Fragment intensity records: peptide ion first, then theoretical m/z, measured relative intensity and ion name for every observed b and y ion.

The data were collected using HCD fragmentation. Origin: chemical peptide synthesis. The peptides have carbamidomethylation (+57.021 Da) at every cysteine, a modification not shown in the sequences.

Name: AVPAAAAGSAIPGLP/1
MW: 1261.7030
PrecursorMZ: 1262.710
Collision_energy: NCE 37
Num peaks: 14
116.071 8 y1
171.113 6 b2
229.155 9 y2
268.166 100 b3
286.176 4 y3
339.203 42 b4
383.229 13 y4
410.240 48 b5
481.277 56 b6
496.313 5 y5
552.314 40 b7
609.336 29 b8
696.367 20 b9
767.405 10 b10

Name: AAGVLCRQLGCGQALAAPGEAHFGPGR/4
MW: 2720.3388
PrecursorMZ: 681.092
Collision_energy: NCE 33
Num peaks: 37
143.081 14 b2
175.119 30 y1
200.103 22 b3
299.171 13 b4
329.193 5 y3
335.675 6 y6++
371.193 6 y7++
386.215 17 y4
464.225 14 y9++
512.752 100 y10++
533.283 23 y5
548.270 28 y11++
572.286 4 b6
583.789 10 y12++
640.331 13 y13++
670.342 20 y6
675.849 5 y14++
686.335 12 b13++
728.387 11 b7
741.379 21 y7
768.389 4 y16++
798.392 5 b24+++
808.399 4 y23+++
848.405 5 y17++
856.446 10 b8
860.429 6 y25+++
870.422 11 y8
927.443 16 y9
969.530 12 b9
1024.496 81 y10
1026.509 18 b21++
1075.537 4 y21++
1095.533 19 y11
1166.570 17 y12
1168.573 5 b23++
1243.603 4 b12
1279.654 7 y13

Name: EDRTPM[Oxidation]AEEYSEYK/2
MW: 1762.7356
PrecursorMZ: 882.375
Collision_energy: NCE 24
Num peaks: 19
147.113 32 y1
310.176 77 y2
439.219 8 y3
526.251 22 y4
663.269 8 b11++
689.314 23 y5
727.791 10 b12++
760.340 100 y12++
809.322 16 b13++
817.854 57 y13++
818.357 66 y6
946.393 13 b8
1018.436 8 y8
1075.436 33 b9
1238.499 17 b10
1262.525 11 y10
1325.531 13 b11
1454.574 72 b12
1617.637 20 b13

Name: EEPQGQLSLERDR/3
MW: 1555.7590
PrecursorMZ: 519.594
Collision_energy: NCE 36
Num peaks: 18
175.119 29 y1
223.627 3 y3++
259.092 8 b2
290.146 3 y2
344.690 2 y5++
388.206 7 y6++
444.749 11 y7++
446.247 3 y3
508.778 6 y8++
537.289 100 y9++
575.290 3 y4
601.318 76 y10++
649.844 94 y11++
688.374 1 y5
714.365 2 y12++
775.406 3 y6
888.490 2 y7
1073.570 2 y9

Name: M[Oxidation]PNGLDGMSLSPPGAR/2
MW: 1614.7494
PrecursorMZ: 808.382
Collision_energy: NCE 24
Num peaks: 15
175.119 17 y1
245.095 15 b2
359.138 14 b3
497.283 100 y5
529.244 19 b5
584.315 34 y6
644.271 14 b6
697.399 28 y7
734.864 17 y15++
784.431 26 y8
832.333 12 b8
972.493 44 y10
1087.520 47 y11
1119.481 22 b11
1257.626 34 y13

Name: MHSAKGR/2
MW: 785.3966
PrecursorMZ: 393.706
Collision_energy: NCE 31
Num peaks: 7
175.119 27 y1
269.107 53 b2
328.185 40 y6++
360.235 6 y3
431.272 21 y4
518.305 100 y5
655.363 16 y6

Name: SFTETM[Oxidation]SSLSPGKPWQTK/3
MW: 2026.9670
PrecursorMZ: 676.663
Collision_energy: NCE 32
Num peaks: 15
147.113 39 y1
235.108 68 b2
248.160 15 y2
336.155 8 b3
471.264 43 y8++
658.354 32 y12++
659.351 92 y5
731.872 15 y13++
782.395 68 y14++
846.917 11 y15++
897.441 48 y16++
941.520 100 y8
1028.552 60 y9
1141.636 16 y10
1228.668 13 y11

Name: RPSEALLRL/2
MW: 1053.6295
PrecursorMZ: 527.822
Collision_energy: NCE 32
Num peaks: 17
254.161 7 b2
271.140 2 b5++
288.203 5 y2
327.682 3 b6++
341.193 3 b3
401.287 4 y3
449.771 27 y8++
462.275 99 b8++
470.236 22 b4
514.371 5 y4
541.273 23 b5
585.408 30 y5
654.357 74 b6
714.451 9 y6
767.441 45 b7
801.483 20 y7
898.536 100 y8

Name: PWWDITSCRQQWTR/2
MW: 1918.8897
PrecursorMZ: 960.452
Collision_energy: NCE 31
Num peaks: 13
175.119 16 y1
276.167 2 y2
284.139 24 b2
470.219 4 b3
585.246 12 b4
590.305 2 y4
611.791 4 y9++
668.333 100 y10++
718.363 3 y5
725.846 4 y11++
818.886 9 y12++
911.926 4 y13++
1202.541 4 b9

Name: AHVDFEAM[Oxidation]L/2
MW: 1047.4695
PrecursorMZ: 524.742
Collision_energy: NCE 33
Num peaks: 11
132.102 21 y1
209.103 56 b2
279.137 24 y2
308.172 25 b3
350.158 8 b6++
385.677 7 b7++
423.199 18 b4
570.267 26 b5
699.310 70 b6
770.347 100 b7
917.382 10 b8

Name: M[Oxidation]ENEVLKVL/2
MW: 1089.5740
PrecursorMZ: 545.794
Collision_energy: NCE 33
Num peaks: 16
132.102 47 y1
231.170 89 y2
277.085 78 b2
359.265 98 y3
391.128 38 b3
472.349 42 y4
480.247 18 b8++
520.171 89 b4
571.418 19 y5
619.239 100 b5
700.460 12 y6
732.323 58 b6
814.503 30 y7
860.418 16 b7
943.546 11 y8
959.487 13 b8

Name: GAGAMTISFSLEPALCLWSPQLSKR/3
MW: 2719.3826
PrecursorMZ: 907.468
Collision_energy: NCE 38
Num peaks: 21
129.066 8 b2
175.119 42 y1
186.087 7 b3
257.124 12 b4
303.214 9 y2
364.724 8 y6++
390.246 20 y3
503.330 14 y4
631.389 6 y5
694.379 5 y11++
728.441 93 y6
778.424 24 y13++
815.473 92 y7
1001.553 86 y8
1016.538 5 y17++
1114.637 46 y9
1274.667 62 y10
1387.751 21 y11
1458.789 14 y12
1555.841 100 y13
1684.884 16 y14

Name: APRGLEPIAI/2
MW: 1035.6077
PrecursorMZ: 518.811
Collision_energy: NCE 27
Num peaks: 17
132.102 23 y1
169.097 1 b2
203.139 57 y2
312.677 2 b6++
316.223 1 y3
325.198 1 b3
361.203 100 b7++
382.220 3 b4
413.276 9 y4
417.745 34 b8++
453.264 30 b9++
495.304 4 b5
542.318 1 y5
624.346 45 b6
721.399 11 b7
834.483 84 b8
905.520 31 b9

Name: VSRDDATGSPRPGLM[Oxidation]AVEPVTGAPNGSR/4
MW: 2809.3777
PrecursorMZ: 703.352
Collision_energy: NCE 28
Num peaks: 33
175.119 6 y1
265.638 11 y5++
380.191 2 y8++
433.215 3 y4
445.204 2 b9++
470.576 2 b14+++
478.251 30 y10++
519.588 19 b15+++
530.268 44 y5
543.267 9 b16+++
571.781 3 b11++
573.263 8 b5
576.290 5 b17+++
601.305 8 y6
619.304 3 b18+++
644.300 3 b6
648.818 4 b13++
658.327 42 y7
705.360 29 b14++
718.360 2 b21+++
745.348 3 b7
759.374 67 y8
778.878 34 b15++
814.396 65 b16++
858.443 11 y9
863.931 39 b17++
889.401 3 b9
928.452 100 b18++
955.496 54 y10
1005.015 2 y20++
1026.513 9 b20++
1084.538 11 y11
1105.547 3 b22++